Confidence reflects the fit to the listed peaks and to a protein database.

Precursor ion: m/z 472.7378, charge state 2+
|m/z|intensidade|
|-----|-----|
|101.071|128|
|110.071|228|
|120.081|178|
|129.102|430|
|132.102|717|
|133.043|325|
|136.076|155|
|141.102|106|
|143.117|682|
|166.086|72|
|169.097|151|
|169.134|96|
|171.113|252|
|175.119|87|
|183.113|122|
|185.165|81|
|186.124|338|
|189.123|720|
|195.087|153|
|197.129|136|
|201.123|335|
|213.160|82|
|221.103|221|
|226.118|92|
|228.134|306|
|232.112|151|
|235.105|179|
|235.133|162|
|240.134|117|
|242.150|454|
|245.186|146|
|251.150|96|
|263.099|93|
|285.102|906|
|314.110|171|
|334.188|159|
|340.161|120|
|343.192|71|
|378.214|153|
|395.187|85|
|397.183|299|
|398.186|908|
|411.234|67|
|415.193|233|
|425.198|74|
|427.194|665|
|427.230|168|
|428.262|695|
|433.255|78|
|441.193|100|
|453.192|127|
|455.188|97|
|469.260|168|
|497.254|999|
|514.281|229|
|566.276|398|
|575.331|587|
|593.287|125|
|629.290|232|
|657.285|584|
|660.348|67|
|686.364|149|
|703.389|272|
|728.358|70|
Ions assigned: 497.254 (b(4)) | 398.186 (b(3)) | 285.102 (b(2)) | 189.123 (y(2)) | 132.102 (y(1)) | 657.285 (b(5)) | 133.043 (Imm-C(cam)) | 171.113 (y(2)-H2O) | 629.290 (a(5)) | 110.071 (Imm-H) | 221.103 (b(2)-CH4SO) | 469.260 (a(4)) | 334.188 (b(3)-CH4SO) | 593.287 (b(5)-CH4SO) | 433.255 (b(4)-CH4SO)
Likeliest peptide: M[+15.9949]HLVC[+57.0215]VGL
Confidence: near certain
Mods: oxidation on M1 and carbamidomethylation on C5; Molecular formula: C40H69N11O11S2; Matched intensity: 40%; Source protein: Small ribosomal subunit protein mS31 (mrps-31, Q09261)

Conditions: The sample material stems from Caenorhabditis elegans. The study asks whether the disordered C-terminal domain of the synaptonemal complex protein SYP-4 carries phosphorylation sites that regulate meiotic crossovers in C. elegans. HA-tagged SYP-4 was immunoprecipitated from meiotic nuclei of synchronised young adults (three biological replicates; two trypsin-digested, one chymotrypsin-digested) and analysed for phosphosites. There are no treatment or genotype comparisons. For digestion, chymotrypsin was used.